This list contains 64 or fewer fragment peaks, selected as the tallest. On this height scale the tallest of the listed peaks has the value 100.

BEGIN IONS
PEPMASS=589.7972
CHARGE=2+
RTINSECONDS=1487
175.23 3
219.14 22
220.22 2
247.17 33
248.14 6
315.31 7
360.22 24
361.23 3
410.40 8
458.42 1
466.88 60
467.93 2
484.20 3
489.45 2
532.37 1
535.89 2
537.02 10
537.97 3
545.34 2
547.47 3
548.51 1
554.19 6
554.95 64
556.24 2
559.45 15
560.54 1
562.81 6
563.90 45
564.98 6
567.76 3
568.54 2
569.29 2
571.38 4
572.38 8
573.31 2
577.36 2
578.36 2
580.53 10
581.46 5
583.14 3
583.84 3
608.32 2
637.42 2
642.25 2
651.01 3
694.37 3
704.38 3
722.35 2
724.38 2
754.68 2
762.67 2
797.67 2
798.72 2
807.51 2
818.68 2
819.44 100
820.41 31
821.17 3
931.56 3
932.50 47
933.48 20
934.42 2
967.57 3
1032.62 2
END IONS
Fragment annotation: 248.14 (y2+ +TK), 722.35 (y6+), 819.44 (y7+ +P), 410.40 (y7++), 932.50 (y8+ +L), 466.88 (y8++), 247.17 (b2+ +FV), 360.22 (b3+ +L), 571.38 (b5+ +PN), 931.56 (b8+ +AC[Carbamidomethyl]E), 704.38 (y6-H2O+), 219.14 (a2+), 580.53 (prec-H2O++), 361.23 (b3+ isotope), 820.41 (y7+ isotope), 933.48 (y8+ isotope)
Interpretation: FVLPNAC[Carbamidomethyl]ETK (0.99)
Modified residues: carbamidomethylation on C7; Theoretical neutral mass: 1177.5801 Da; Mass error: -0.3 ppm; Share of listed intensity explained: 60%; Backbone bonds with an ion: 5 of 9; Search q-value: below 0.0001; Source protein: Flavin-dependent thymidylate synthase (thyX, A0ABT5UPC4); Protein's organism: Eubacterium limosum; Order not shown by the fragments: F1-V2, A6-E8, T9-K10

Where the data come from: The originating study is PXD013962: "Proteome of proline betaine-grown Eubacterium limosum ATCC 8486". Sample from Eubacterium limosum. Anaerobic cultures harvested at OD600 0.45; cryogrinding, RIPA and urea/thiourea lysis, TCA precipitation, trypsin digestion; 2D LC (high-pH C18, 8 fractions, then low-pH C18) on Orbitrap Fusion with CID/ETD ion-trap MS2. The protease used was trypsin. Source instrument: Orbitrap Fusion. Fragments were measured at unit resolution, so match them within 0.5 m/z.